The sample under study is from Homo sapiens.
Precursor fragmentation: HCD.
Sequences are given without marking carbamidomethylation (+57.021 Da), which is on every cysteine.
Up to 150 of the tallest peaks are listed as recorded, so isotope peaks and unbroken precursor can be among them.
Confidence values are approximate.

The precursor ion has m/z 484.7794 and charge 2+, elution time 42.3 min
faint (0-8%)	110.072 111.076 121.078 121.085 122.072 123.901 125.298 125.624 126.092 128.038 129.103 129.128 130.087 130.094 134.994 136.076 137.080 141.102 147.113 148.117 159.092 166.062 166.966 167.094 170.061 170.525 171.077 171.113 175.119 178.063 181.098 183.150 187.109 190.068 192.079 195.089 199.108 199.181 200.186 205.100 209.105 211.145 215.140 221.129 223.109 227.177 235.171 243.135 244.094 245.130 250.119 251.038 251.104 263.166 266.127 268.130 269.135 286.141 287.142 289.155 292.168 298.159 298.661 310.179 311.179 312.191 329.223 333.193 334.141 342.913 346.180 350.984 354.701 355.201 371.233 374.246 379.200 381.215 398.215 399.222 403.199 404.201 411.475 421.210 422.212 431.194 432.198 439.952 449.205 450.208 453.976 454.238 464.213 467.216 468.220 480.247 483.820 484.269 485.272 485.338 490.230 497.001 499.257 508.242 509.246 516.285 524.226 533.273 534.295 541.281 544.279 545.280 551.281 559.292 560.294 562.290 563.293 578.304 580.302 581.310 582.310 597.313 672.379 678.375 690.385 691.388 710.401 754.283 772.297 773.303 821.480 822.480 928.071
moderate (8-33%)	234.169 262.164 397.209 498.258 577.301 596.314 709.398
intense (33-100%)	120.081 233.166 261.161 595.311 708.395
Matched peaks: 147.113 y1 +K | 310.179 y2 +Y | 397.209 y3 +S | 498.258 y4 +T | 595.311 y5 +P | 298.159 y5(2+) | 708.395 y6 +I | 354.701 y6(2+) | 821.480 y7 +L | 261.161 b2 +FL | 374.246 b3 +I | 129.103 y1-18 | 130.087 y1-17 | 292.168 y2-18 | 379.200 y3-18 | 480.247 y4-18 | 577.301 y5-18 | 289.155 y5-18(2+) | 690.385 y6-18 | 233.166 a2 | 171.113 internal-PT-28 | 181.098 internal-PT-18 | 183.150 internal-IP-28 | 199.108 internal-PT | 199.181 internal-LI-28 | 211.145 internal-IP | 223.109 internal-SY-28 | 227.177 internal-LI | 251.104 internal-SY | 268.130 internal-PTS-18 | 286.141 internal-PTS | 312.191 internal-IPT | 449.205 internal-PTSY | 120.081 imm F | 136.076 imm Y | 121.085 imm F iso1 | 137.080 imm Y iso1 | 148.117 y1 iso1 | 200.186 internal-LI-28 iso1 | 234.169 a2 iso1 | 235.171 a2 iso2 | 262.164 b2 iso1 | 263.166 b2 iso2 | 269.135 internal-PTS-18 iso1 | 287.142 internal-PTS iso1 | 298.661 y5(2+) iso1 | 311.179 y2 iso1 | 355.201 y6(2+) iso1 | 398.215 y3 iso1 | 399.222 y3 iso2 | 450.208 internal-PTSY iso1 | 499.257 y4 iso1 | 578.304 y5-18 iso1 | 596.314 y5 iso1 | 597.313 y5 iso2 | 691.388 y6-18 iso1 | 709.398 y6 iso1 | 710.401 y6 iso2 | 822.480 y7 iso1
Rank 1: FLIPTSYK - confident, 99%
Mods: none
Formula: C48H73N9O12
Precursor mass error: +6.6 ppm
Matched intensity: 88%
Source protein: Protein THEMIS (THEMIS, Q8N1K5)
Location: 332-339
Observed mass: 967.544 Da
Residues the ladder does not order: none